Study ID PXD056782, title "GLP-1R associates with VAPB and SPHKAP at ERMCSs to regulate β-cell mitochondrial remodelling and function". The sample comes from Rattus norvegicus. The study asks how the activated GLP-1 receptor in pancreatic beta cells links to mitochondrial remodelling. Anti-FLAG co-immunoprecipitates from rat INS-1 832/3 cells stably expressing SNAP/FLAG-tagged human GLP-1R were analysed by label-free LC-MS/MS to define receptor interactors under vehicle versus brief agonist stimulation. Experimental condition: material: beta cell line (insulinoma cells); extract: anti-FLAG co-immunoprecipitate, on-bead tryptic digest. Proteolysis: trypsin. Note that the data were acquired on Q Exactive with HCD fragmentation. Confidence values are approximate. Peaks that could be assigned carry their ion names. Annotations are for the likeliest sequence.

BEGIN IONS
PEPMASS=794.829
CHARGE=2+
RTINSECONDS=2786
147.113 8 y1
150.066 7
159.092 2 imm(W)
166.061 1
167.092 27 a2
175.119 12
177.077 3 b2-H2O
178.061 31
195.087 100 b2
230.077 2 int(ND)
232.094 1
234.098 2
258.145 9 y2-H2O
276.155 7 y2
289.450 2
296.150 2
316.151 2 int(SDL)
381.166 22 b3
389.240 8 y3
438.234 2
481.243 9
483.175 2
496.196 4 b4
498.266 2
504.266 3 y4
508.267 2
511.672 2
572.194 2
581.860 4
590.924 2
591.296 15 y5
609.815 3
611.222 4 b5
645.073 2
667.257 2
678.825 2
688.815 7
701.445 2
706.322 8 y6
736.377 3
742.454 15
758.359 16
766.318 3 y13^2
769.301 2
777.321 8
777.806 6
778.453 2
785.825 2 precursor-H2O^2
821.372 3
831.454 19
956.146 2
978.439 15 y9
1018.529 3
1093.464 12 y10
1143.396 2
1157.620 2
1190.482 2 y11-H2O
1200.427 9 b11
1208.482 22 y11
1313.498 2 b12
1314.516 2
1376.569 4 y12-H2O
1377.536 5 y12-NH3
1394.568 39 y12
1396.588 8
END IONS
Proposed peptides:
1) GHWDDGTNDSDLEK (confidence 99%)
PTMs: none
Calculated monoisotopic mass: 1587.6437 Da
Neutral mass: 1587.643 Da